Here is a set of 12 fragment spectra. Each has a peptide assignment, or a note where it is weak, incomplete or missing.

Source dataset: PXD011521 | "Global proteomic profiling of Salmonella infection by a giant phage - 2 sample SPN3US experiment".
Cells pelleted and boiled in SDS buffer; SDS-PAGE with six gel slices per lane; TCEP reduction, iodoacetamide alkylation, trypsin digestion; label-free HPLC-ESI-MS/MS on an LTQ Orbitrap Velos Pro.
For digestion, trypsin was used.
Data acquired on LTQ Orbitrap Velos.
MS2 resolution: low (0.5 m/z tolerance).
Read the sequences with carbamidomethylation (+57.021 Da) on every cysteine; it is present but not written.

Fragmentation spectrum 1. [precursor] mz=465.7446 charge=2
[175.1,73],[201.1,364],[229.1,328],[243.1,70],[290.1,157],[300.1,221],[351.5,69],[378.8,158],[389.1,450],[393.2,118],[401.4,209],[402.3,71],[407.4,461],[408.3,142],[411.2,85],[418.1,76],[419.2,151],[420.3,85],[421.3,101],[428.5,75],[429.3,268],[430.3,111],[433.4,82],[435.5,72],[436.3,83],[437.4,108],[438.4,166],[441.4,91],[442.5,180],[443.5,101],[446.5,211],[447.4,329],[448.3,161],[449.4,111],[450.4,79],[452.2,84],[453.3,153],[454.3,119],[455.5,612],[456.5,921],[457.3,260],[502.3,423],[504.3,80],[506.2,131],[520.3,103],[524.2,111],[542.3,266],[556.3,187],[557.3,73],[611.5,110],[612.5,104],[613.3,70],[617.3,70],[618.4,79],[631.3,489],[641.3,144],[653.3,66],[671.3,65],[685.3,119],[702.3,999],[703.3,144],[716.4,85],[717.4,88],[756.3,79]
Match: DLAELVDR
P(correct): 99%
Backbone bonds with an ion: 6 of 7
Ion assignments: 175.1 is y1; 201.1 is a2; 229.1 is b2; 290.1 is y2; 300.1 is b3; 389.1 is y3; 411.2 is b4-H2O; 429.3 is b4; 456.5 is parent-H2O^2+; 502.3 is y4; 524.2 is b5-H2O; 542.3 is b5; 631.3 is y5; 641.3 is b6; 685.3 is y6-NH3; 702.3 is y6; 703.3 is y6 13C; 756.3 is b7

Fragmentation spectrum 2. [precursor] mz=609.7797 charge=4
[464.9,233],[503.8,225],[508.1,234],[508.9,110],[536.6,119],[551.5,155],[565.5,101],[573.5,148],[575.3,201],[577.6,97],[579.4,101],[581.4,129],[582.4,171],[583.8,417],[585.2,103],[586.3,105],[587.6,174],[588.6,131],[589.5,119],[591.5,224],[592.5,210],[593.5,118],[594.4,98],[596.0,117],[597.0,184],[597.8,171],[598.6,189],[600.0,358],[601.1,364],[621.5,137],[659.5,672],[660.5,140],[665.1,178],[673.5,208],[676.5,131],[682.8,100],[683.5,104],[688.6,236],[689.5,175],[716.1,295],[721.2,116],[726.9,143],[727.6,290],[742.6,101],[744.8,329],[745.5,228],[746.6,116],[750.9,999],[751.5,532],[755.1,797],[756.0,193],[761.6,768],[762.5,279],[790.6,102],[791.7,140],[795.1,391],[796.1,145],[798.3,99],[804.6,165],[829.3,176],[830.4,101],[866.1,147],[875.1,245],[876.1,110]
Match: GEADAMICGTIGDYHEHFSVVK
P(correct): 90%
Backbone bonds with an ion: 7 of 21
Ion assignments: 575.3 is b6; 579.4 is y5; 583.8 is y15^3+; 659.5 is y11^2+; 716.1 is y12^2+; 750.9 is y20^3+; 795.1 is y14^2+; 875.1 is y15^2+

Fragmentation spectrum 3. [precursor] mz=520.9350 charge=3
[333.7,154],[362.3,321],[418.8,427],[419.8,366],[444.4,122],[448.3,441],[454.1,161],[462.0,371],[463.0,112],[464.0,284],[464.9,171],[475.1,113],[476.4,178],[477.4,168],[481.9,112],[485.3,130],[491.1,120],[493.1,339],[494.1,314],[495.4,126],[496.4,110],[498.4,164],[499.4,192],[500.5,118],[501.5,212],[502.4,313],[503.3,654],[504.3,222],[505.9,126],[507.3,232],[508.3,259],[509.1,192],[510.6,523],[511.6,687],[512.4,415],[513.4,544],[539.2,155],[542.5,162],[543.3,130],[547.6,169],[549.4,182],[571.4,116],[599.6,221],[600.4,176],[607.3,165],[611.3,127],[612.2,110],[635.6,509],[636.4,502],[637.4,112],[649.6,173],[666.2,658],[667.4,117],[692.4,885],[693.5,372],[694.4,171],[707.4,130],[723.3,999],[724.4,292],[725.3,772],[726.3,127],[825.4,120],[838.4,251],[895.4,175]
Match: VPQDVSVIGYDNVR
P(correct): 90%
Backbone bonds with an ion: 5 of 13
Ion assignments: 362.3 is y6^2+; 418.8 is y7^2+; 448.3 is b9^2+; 503.3 is y4; 504.3 is y4 13C; 511.6 is y9^2+; 539.2 is b5; 666.2 is y5; 667.4 is y5 13C; 707.4 is b7-H2O; 723.3 is y6; 724.4 is y6 13C; 725.3 is b7; 726.3 is b7 13C; 838.4 is b8; 895.4 is b9

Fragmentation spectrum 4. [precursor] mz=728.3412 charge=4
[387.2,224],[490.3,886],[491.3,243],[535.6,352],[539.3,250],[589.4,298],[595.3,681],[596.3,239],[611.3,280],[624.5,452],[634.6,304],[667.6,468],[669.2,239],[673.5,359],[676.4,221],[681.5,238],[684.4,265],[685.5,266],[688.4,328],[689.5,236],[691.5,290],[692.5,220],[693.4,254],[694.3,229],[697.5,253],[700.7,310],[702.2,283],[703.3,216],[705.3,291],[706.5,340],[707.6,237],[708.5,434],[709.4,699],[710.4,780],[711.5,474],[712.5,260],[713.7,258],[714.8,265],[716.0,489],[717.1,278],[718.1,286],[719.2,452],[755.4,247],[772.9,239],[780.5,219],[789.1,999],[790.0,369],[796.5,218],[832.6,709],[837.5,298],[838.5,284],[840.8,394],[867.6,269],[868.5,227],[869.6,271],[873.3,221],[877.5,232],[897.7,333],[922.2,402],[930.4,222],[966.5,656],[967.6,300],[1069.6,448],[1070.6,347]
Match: FDYLSESGSNFSPSLNLSQELGEYVK
P(correct): 90%
Backbone bonds with an ion: 8 of 25
Ion assignments: 539.3 is b4; 595.3 is y5; 596.3 is y5 13C; 708.5 is y6; 755.4 is b6; 789.1 is y14^2+; 832.6 is y15^2+; 837.5 is y7; 873.3 is b16^2+

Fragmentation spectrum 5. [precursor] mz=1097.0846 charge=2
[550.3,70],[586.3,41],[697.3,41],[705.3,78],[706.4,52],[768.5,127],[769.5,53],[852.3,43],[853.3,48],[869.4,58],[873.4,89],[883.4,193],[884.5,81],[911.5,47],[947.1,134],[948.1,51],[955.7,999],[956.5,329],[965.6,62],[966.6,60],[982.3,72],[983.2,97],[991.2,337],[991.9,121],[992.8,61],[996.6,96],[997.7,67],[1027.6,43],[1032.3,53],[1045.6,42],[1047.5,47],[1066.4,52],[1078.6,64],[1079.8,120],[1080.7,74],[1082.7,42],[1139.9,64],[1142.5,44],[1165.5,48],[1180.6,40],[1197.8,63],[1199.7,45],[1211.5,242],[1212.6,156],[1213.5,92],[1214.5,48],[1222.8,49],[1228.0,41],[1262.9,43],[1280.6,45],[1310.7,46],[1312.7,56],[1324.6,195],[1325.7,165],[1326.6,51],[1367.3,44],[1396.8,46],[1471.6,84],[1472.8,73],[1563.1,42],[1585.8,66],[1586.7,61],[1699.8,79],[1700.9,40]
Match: VLAPINNFINTLDAFFAAGGK
P(correct): 99%
Backbone bonds with an ion: 13 of 20
Ion assignments: 550.3 is y6; 697.3 is y7; 705.3 is b7-NH3; 768.5 is y8; 769.5 is y8 13C; 852.3 is b8-NH3; 869.4 is b8; 883.4 is y9; 884.5 is y9 13C; 955.7 is y18^2+; 965.6 is b9-NH3; 991.2 is y19^2+; 996.6 is y10; 997.7 is y10 13C; 1047.5 is y20^2+; 1078.6 is b10-H2O; 1180.6 is b11-NH3; 1197.8 is b11; 1211.5 is y12; 1212.6 is y12 13C; 1310.7 is b12; 1324.6 is y13; 1325.7 is y13 13C; 1471.6 is y14; 1472.8 is y14 13C; 1585.8 is y15; 1586.7 is y15 13C; 1699.8 is y16; 1700.9 is y16 13C

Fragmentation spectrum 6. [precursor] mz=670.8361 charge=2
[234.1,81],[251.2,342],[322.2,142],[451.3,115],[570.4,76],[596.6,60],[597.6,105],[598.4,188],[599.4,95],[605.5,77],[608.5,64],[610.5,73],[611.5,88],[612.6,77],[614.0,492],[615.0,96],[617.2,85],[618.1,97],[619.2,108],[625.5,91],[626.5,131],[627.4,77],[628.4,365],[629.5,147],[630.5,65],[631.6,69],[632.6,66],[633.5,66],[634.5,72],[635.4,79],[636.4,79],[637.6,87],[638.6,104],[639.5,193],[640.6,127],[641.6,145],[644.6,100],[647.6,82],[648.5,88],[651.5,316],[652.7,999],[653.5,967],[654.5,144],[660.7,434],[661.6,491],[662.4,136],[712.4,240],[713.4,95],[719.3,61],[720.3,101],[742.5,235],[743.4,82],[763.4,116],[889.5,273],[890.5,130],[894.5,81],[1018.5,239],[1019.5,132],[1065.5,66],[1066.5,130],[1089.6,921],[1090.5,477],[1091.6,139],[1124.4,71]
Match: LHAEFNPQQGAK as its M+1 isotope
P(correct): 80%
Alternative assignments: LHAEFNPEQGAK (10%)
Ion assignments under the best match: 251.2 is b2; 322.2 is b3; 451.3 is b4; 570.4 is a5; 597.6 is b11^2+; 598.4 is b5; 599.4 is b5 13C; 610.5 is y6-H2O; 614.0 is y11^2+; 628.4 is y6; 629.5 is y6 13C; 661.6 is parent-H2O^2+; 712.4 is b6; 713.4 is b6 13C; 742.5 is y7; 743.4 is y7 13C; 889.5 is y8; 890.5 is y8 13C; 1018.5 is y9; 1019.5 is y9 13C; 1065.5 is b9; 1089.6 is y10; 1090.5 is y10 13C

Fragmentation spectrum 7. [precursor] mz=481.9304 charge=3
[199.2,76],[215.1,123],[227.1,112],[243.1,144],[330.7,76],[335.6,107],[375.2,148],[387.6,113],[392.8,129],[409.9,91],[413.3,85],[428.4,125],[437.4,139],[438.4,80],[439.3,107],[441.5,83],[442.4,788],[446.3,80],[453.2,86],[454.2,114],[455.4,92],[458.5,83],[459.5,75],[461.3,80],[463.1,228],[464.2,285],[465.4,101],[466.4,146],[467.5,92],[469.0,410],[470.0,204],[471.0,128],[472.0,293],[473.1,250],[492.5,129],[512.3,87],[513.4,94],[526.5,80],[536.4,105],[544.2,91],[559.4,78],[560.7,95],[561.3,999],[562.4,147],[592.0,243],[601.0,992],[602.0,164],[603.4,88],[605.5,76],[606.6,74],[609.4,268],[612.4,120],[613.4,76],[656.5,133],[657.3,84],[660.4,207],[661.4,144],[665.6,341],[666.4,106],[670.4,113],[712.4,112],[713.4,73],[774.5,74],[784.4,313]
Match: IIVSAWNVGELDK
P(correct): 99%
Backbone bonds with an ion: 8 of 12
Ion assignments: 199.2 is a2; 227.1 is b2; 330.7 is y6^2+; 335.6 is b6^2+; 375.2 is y3; 392.8 is b7^2+; 413.3 is b4; 442.4 is b8^2+; 526.5 is b10-H2O^2+; 561.3 is y5; 562.4 is y5 13C; 592.0 is b11^2+; 609.4 is y11^2+; 660.4 is y6; 665.6 is y12^2+; 670.4 is b6; 774.5 is y7; 784.4 is b7

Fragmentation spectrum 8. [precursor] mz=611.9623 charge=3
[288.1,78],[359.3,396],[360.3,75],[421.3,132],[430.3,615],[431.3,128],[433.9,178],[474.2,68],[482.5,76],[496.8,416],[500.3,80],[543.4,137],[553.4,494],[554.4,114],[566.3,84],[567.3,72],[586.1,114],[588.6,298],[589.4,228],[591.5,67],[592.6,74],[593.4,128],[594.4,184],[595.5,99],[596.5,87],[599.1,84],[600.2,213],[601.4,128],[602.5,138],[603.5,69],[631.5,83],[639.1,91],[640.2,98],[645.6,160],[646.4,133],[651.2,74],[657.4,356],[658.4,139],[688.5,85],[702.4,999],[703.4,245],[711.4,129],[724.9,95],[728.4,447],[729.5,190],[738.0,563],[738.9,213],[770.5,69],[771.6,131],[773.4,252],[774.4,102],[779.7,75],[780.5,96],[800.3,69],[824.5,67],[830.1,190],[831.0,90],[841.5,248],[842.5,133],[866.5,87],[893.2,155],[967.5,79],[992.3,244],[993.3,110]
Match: NCPM[+15.9949]MDQVIANIAALR as its M+1 isotope
P(correct): 90%
Backbone bonds with an ion: 10 of 15
Ion assignments: 288.1 is y2; 359.3 is y3; 360.3 is y3 13C; 421.3 is y8^2+; 430.3 is y4; 431.3 is y4 13C; 496.8 is b8^2+; 543.4 is y5; 553.4 is b9^2+; 592.6 is y11^2+; 657.4 is y6; 658.4 is y6 13C; 702.4 is b12^2+; 711.4 is y7-NH3; 728.4 is y7; 729.5 is y7 13C; 738.0 is b13^2+; 773.4 is b14^2+; 824.5 is y8-NH3; 830.1 is b15^2+; 841.5 is y8; 842.5 is y8 13C; 893.2 is b7; 992.3 is b8; 993.3 is b8 13C

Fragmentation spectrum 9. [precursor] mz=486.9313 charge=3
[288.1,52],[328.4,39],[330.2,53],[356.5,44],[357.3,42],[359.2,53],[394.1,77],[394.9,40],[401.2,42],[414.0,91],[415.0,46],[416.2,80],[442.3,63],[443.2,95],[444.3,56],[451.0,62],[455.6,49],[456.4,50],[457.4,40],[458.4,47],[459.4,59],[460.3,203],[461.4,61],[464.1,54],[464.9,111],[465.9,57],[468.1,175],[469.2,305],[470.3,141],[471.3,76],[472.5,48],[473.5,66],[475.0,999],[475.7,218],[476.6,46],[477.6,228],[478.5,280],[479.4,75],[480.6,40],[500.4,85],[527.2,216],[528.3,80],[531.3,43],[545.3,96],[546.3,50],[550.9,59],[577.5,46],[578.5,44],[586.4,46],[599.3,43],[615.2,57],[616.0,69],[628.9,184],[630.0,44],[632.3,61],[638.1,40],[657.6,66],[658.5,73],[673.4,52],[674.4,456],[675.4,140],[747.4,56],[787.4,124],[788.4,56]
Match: LATGANALDTATAIR
P(correct): 99%
Backbone bonds with an ion: 5 of 14
Ion assignments: 359.2 is y3; 443.2 is y4-NH3; 460.3 is y4; 461.4 is y4 13C; 464.9 is b10^2+; 500.4 is b11^2+; 531.3 is y5; 599.3 is b7; 628.9 is y13-H2O^2+; 747.4 is y7

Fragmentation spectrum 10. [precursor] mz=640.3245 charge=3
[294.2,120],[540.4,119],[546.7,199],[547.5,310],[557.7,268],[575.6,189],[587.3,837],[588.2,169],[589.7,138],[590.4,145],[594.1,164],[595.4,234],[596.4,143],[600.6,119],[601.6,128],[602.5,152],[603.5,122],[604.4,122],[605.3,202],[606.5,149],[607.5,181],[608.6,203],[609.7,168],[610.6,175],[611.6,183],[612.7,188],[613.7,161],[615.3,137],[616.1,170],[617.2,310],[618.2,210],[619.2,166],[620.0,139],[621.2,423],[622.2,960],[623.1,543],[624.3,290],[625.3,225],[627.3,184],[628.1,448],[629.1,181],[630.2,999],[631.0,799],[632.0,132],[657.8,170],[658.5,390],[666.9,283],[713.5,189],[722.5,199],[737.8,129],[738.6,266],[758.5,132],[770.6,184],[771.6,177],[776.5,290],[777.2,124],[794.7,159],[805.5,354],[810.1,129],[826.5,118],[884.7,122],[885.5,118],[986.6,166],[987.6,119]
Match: FTKPVTGGYYFAPSLDR
P(correct): 90%
Backbone bonds with an ion: 3 of 16
Ion assignments: 587.3 is y5; 588.2 is y5 13C; 658.5 is y6; 666.9 is b12^2+; 713.5 is b7-H2O; 805.5 is y7

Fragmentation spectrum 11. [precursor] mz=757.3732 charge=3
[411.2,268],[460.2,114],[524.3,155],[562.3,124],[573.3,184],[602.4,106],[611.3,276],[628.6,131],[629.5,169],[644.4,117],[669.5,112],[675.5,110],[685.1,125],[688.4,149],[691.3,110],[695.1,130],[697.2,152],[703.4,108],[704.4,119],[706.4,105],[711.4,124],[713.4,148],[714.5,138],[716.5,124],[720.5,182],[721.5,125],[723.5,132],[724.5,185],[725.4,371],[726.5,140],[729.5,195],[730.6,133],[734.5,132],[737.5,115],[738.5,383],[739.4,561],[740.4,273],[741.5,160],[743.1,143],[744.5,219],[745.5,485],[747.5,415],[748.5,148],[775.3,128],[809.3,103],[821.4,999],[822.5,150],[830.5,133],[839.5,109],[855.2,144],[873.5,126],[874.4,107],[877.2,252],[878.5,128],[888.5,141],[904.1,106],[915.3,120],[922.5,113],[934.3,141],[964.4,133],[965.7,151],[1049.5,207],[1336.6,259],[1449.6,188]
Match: SGGSSSVSDISGSLDLPLSTTFR
P(correct): 90%
Backbone bonds with an ion: 8 of 22
Ion assignments: 411.2 is y7^2+; 524.3 is y4; 562.3 is b7; 602.4 is b14-H2O^2+; 611.3 is y5; 706.4 is y6-H2O; 716.5 is b16-H2O^2+; 724.5 is y6; 725.4 is b16^2+; 821.4 is y7; 822.5 is y7 13C; 830.5 is b18^2+; 855.2 is y16^2+; 964.4 is b11; 1049.5 is y9; 1336.6 is b15; 1449.6 is b16

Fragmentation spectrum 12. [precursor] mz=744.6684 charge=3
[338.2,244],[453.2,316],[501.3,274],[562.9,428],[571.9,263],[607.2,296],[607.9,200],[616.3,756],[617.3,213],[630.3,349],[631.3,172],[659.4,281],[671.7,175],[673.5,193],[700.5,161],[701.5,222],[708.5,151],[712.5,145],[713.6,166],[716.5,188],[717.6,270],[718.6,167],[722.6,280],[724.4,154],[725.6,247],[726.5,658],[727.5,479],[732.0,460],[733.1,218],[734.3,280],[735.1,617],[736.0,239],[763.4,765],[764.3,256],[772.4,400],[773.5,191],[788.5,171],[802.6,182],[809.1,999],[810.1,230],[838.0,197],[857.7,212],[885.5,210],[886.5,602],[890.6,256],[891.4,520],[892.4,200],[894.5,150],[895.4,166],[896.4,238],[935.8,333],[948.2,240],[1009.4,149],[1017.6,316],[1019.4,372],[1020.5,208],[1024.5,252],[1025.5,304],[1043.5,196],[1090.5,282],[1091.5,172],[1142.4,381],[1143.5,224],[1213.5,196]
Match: IGACVEGGPDSVAQQFYDYR
P(correct): 99%
Backbone bonds with an ion: 10 of 19
Ion assignments: 338.2 is y2; 453.2 is y3; 501.3 is b5; 562.9 is b12-H2O^2+; 571.9 is b12^2+; 616.3 is y4; 617.3 is y4 13C; 630.3 is b6; 631.3 is b6 13C; 726.5 is b15-H2O^2+; 735.1 is b15^2+; 763.4 is y5; 764.3 is y5 13C; 809.1 is b16^2+; 890.6 is b17^2+; 891.4 is y6; 892.4 is y6 13C; 948.2 is b18^2+; 1019.4 is y7; 1020.5 is y7 13C; 1025.5 is b11-H2O; 1043.5 is b11; 1090.5 is y8; 1091.5 is y8 13C; 1142.4 is b12; 1143.5 is b12 13C; 1213.5 is b13